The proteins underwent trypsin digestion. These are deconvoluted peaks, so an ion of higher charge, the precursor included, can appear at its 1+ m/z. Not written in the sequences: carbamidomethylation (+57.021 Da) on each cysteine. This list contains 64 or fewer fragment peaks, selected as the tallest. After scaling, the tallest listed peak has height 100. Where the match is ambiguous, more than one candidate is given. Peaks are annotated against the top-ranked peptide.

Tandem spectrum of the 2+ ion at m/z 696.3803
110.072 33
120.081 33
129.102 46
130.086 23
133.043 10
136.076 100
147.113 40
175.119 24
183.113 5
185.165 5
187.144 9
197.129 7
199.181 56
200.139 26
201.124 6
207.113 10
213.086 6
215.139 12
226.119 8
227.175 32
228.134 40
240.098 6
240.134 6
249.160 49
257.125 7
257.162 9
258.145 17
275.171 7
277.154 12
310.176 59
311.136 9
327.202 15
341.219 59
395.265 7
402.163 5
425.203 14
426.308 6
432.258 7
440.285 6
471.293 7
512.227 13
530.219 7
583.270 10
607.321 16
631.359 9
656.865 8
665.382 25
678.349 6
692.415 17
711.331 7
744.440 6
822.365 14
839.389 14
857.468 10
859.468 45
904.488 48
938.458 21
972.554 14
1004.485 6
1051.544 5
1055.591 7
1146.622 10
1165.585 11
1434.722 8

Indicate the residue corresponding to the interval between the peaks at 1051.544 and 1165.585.
The separation is 114.041, consistent with asparagine (N) at residue mass 114.043.

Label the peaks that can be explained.
147.113 is y1 +K | 310.176 is y2 +Y | 425.203 is y3 +N[Deamidated] | 583.270 is y5 +AS | 711.331 is y6 +Q | 839.389 is y7 +Q | 938.458 is y8 +V | 1051.544 is y9 +L | 1165.585 is y10 +N | 227.175 is b2 +IL | 341.219 is b3 +N | 129.102 is y1-H2O | 130.086 is y1-NH3 | 822.365 is y7-NH3 | 199.181 is a2 | 200.139 is LN-CO internal | 228.134 is LN internal | 257.125 is QQ internal | 327.202 is NLV internal | 402.163 is QASN[Deamidated] internal | 440.285 is LNLV internal | 136.076 is imm Y

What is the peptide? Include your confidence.
#1 ILNLVQQASN[Deamidated]YK	99%